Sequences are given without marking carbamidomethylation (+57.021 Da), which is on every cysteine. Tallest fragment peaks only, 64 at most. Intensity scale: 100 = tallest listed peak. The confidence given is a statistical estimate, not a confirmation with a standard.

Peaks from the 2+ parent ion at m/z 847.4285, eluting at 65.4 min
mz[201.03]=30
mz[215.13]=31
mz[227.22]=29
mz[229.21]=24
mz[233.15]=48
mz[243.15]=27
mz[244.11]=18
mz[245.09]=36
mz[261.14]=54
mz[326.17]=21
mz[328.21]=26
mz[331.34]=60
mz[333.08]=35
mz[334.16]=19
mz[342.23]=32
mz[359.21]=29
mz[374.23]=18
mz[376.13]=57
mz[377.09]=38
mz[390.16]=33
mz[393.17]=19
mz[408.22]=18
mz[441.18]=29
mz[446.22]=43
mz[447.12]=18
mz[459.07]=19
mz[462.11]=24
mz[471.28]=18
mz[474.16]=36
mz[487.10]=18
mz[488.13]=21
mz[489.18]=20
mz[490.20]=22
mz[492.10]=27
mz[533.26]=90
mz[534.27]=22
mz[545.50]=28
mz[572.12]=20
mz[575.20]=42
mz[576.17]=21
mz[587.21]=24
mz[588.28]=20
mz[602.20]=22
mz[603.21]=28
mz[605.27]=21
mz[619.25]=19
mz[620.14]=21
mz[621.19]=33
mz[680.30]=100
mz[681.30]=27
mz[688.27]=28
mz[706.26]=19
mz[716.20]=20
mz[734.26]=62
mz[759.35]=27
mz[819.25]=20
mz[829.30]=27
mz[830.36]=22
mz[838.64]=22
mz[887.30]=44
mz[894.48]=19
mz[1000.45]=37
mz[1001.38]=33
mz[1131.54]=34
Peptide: MAQMTMIQAITDALR 99%
Mods: none | Calculated mass: 1692.8361 Da | Precursor mass error: +3.7 ppm | Share of listed intensity explained: 17% | Bonds covered: 9 of 14 | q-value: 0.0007 | From protein: Pyruvate dehydrogenase E1 component subunit beta (pdhB, P21882) | Residues: 1-15 | Species: Bacillus subtilis | Order not shown by the fragments: M1-M4, A13-R15
Labelled peaks: 887.30 = y8, 575.20 = y5, 1000.45 = y9, 474.16 = y4, 1131.54 = y10, 359.21 = y3, 688.27 = y6, 759.35 = y7, 462.11 = b4, 576.17 = y5 13C

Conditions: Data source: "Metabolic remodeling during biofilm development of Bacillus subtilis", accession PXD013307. Organism(s): Bacillus subtilis subsp. subtilis NCIB 3610 = ATCC 6051 = DSM 10. Sample details: strain: NCIB 3610; material: pellicle biofilm cells; time: 28 h. The peptides come from proteins digested with trypsin. Fragmentation used: HCD. The fragment scans are low resolution (about ±0.5 m/z).